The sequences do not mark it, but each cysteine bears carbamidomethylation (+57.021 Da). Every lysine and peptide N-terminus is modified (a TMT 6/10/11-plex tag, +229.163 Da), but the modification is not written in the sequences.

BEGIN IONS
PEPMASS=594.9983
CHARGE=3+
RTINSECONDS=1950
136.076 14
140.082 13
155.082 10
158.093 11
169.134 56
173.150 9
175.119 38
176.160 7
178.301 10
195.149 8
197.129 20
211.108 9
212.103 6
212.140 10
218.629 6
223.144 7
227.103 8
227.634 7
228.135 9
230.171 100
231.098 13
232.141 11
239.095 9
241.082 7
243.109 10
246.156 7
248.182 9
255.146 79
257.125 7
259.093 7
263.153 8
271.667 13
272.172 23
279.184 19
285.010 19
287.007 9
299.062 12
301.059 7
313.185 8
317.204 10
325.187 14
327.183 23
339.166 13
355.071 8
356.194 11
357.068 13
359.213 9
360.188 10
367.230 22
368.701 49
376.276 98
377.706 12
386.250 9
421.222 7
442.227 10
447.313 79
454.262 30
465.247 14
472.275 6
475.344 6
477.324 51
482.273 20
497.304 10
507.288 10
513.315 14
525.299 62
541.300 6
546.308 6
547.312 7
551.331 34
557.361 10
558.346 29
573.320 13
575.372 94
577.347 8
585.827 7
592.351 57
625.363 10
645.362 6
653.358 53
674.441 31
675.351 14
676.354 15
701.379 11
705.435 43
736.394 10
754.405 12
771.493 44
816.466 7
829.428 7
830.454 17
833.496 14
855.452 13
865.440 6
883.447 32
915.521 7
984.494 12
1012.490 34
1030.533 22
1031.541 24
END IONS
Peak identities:
| m/z | ion |
|---|---|
| 218.629 | b2-18^2+ |
| 227.634 | b2^2+ |
| 230.171 | tag ion |
| 263.153 | b3^2+ |
| 325.187 | internal PVQ |
| 327.183 | b4^2+ |
| 367.230 | b1 |
| 368.701 | b5-18^2+ |
| 376.276 | y1 |
| 377.706 | b5^2+ |
| 386.250 | y5^2+ |
| 442.227 | b6^2+ |
| 447.313 | y2 |
| 454.262 | b2 |
| 497.304 | a3 |
| 507.288 | b3-18 |
| 525.299 | b3 |
| 557.361 | y3-18 |
| 558.346 | y3-17 |
| 575.372 | y3 |
| 625.363 | a4 |
| 653.358 | b4 |
| 674.441 | y4 |
| 736.394 | b5-18 |
| 754.405 | b5 |
| 771.493 | y5 |
| 855.452 | a6 |
| 865.440 | b6-18 |
| 883.447 | b6 |
| 984.494 | a7 |
| 1012.490 | b7 |
Possible identities:
- HSAQTEEPVQAK | 99%
Mods: only the fixed ones; Mass error: +3.0 ppm; Explained intensity: 48%; Cleavages seen: 11 of 11; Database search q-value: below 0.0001; Source protein: Pericentriolar material 1 protein (Pcm1, Q9R0L6); Organism: Mus musculus; Observed mass: 1781.973 Da; Residues whose order the peaks leave open: none

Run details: The sample is from Mus musculus. Sample conditions: material: spinal cord, Triton X-100 insoluble fraction; extract: 0.5% Triton X-100 insoluble fraction. The peptides result from digestion with trypsin. Recorded on Orbitrap Fusion Lumos.